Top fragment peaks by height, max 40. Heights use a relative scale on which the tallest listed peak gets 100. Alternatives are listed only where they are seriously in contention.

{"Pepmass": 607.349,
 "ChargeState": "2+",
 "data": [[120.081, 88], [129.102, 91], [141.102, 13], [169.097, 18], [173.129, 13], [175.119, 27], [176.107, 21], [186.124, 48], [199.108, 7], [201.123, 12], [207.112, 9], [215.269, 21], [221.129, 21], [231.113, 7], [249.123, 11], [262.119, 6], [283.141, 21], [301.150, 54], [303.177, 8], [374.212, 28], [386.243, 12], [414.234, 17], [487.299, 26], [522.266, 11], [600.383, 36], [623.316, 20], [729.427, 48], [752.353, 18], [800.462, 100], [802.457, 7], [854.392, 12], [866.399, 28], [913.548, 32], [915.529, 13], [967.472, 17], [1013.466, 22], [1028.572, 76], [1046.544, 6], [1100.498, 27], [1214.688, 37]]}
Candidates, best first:
* GKDIAELLAAGR [98%]
PTMs: none
Chemical formula: C52H92N16O17
Matched intensity: 49%
Backbone bonds with an ion: 9 of 11
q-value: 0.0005
Precursor neutral mass: 1212.683 Da
Order not fixed by the main ion series: G1-K2, A10-G11
Fragment matches: y1 = 175.119, y3 = 303.177, y4 = 374.212, y5 = 487.299, y6 = 600.383, y7 = 729.427, y8 = 800.462, y9 = 913.548, y10 = 1028.572, b2 = 186.124, b3 = 301.150, b4 = 414.234, b2-NH3 = 169.097, b3-H2O = 283.141

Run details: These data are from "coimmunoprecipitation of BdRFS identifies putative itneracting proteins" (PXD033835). The sample comes from Brachypodium distachyon. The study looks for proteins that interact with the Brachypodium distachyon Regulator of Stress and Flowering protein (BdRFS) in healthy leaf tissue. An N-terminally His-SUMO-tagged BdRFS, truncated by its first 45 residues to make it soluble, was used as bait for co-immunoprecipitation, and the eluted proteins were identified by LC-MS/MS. Sample conditions: material: leaf; health: healthy; extract: co-immunoprecipitation eluate, in-gel trypsin digest. Protease for the digest: trypsin. Instrument | Q Exactive HF. Where isotope peaks gave a fragment's charge, it was converted to its singly charged m/z.